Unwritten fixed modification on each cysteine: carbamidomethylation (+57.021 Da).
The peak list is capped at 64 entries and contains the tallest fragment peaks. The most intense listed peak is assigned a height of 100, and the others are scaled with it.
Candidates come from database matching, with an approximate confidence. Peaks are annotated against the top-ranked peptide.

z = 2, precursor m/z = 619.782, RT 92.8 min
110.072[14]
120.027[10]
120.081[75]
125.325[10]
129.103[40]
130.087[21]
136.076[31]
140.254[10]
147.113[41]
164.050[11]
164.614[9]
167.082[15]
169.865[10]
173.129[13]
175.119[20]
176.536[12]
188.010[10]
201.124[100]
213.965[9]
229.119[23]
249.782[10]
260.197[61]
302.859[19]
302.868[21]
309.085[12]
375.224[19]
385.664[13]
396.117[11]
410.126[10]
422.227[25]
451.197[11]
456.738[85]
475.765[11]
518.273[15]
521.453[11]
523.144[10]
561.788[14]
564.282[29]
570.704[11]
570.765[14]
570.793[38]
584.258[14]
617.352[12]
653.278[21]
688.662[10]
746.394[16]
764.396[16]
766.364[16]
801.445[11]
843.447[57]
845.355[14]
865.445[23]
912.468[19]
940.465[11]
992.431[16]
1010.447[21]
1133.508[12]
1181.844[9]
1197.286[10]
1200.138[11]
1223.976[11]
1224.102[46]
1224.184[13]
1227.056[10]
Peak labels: y1-H2O (129.103) | y1-NH3 (130.087) | y1 (147.113) | a2 (201.124) | b2 (229.119) | y2 (260.197) | y3 (375.224) | b3 (396.117) | y7 2+ (422.227) | y8-H3PO4 2+ (456.738) | int. S(+79.97)PEE (523.144) | parent-H3PO4 2+ (570.793) | int. PEEID (584.258) | y5 (617.352) | b6-H3PO4 (653.278) | y6 (746.394) | b7-H3PO4 (766.364) | y7 (843.447) | y8-H3PO4 (912.468) | y8-H2O (992.431) | y8 (1010.447)
Candidates, best first:
  DIS(+79.97)PEEIDLK: 0.99
Elemental formula: C50H84N11O23P
Calculated mass: 1237.5479 Da
Intensity explained: 50%
Protein: Sorbin and SH3 domain-containing protein 1 (SORBS1, Q9BX66)
Location: 554-563
Taxon: Homo sapiens
Residues whose order the peaks leave open: D1-I2, E6-I7

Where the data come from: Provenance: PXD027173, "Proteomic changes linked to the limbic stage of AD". This one is from Homo sapiens. The sample: material: brain tissue, entorhinal cortex; clinical group: Alzheimer's disease (Braak stage III-IV); extract: Fe(III)-IMAC phosphopeptide enrichment. Protein digestion was performed with trypsin. These are HCD spectra acquired on Q Exactive HF.